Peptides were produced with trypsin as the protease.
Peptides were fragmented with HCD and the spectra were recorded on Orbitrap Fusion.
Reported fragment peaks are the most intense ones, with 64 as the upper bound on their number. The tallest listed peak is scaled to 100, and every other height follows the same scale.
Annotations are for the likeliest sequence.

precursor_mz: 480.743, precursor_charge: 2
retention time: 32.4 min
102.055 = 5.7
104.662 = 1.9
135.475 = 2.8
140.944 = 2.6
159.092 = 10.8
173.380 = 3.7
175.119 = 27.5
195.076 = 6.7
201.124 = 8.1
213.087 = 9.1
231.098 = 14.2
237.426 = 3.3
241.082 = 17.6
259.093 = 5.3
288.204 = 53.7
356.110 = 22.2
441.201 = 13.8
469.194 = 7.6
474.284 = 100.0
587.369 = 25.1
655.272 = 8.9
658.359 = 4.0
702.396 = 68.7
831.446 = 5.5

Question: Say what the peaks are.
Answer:
ion	m/z
y1	175.119
y2	288.204
y3	474.284
y4	587.369
y5	702.396
y6	831.446
b2	259.093
b2-H2O	241.082
b3-H2O	356.110
b4-H2O	469.194
b5-H2O	655.272
a1	102.055
a2	231.098
imm. W	159.092

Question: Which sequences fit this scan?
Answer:
- EEDLWIR - secure, 99%